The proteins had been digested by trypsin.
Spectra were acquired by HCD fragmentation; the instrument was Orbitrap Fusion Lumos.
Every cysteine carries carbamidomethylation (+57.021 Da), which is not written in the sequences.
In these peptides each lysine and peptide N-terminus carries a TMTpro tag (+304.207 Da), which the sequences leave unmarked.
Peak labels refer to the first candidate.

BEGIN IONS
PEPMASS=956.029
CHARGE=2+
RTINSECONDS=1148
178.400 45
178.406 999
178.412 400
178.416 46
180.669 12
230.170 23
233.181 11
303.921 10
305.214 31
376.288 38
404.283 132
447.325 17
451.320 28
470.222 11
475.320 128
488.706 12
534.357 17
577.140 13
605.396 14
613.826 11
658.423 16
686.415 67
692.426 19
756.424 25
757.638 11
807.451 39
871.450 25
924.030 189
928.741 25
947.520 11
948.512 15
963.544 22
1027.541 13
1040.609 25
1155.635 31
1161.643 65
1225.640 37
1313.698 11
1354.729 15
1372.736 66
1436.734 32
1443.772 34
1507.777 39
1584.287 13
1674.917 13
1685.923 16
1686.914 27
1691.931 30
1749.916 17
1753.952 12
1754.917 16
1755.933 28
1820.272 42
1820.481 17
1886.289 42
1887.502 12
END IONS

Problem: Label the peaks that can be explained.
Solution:
* 305.214 = tag ion
* 376.288 = a1
* 404.283 = b1
* 447.325 = a2
* 451.320 = y1
* 470.222 = int(PTGVD)
* 475.320 = b2
* 534.357 = y2-CH4SO
* 605.396 = y3-CH4SO
* 658.423 = a4
* 686.415 = b4
* 692.426 = y4-CH4SO
* 756.424 = y4
* 807.451 = y5-CH4SO
* 871.450 = y5
* 924.030 = parent-CH4SO 2+
* 947.520 = parent-NH3 2+
* 963.544 = y7-CH4SO
* 1027.541 = y7
* 1040.609 = b8
* 1155.635 = b9
* 1161.643 = y9-CH4SO
* 1225.640 = y9
* 1313.698 = b11
* 1372.736 = y11-CH4SO
* 1436.734 = y11
* 1443.772 = y12-CH4SO
* 1507.777 = y12

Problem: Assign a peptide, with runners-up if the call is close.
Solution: VAPNPTGVDSAM(ox)K
Probability: 0.99

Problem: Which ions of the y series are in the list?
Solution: y1, y4, y5, y7, y9, y11 and y12.

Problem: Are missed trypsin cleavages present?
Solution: Zero missed sites.

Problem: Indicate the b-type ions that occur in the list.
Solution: b1, b2, b4, b8, b9 and b11.